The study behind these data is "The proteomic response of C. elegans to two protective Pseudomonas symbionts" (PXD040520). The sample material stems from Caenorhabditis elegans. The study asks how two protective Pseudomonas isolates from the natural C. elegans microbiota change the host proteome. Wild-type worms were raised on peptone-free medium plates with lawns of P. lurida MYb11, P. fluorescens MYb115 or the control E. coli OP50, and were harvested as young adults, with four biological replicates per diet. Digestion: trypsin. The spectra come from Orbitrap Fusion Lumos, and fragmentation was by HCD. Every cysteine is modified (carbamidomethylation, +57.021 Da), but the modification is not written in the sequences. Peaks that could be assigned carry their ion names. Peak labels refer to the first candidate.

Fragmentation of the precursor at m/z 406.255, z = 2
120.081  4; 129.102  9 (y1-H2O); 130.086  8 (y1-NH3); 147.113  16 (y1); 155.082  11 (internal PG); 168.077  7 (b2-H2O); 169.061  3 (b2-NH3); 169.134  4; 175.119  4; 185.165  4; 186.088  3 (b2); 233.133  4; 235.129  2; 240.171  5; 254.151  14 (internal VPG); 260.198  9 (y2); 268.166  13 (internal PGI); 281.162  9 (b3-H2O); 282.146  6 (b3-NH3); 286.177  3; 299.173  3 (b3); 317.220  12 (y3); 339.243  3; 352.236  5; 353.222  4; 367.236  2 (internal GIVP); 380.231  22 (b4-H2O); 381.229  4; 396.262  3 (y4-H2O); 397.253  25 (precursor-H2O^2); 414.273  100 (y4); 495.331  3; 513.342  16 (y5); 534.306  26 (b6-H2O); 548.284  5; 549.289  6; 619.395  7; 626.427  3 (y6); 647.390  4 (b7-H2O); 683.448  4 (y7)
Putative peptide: QGIVPGIK
Reliability: 99%
Close rivals: -
Mods: none; Chemical formula: C37H66N10O10; Intensity explained: 83%; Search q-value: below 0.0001; Protein match: Fructose-bisphosphate aldolase 2 (aldo-2, P46563); Location: 104-111; Species: Caenorhabditis elegans; Precursor neutral mass: 810.495 Da; Residues whose order the peaks leave open: none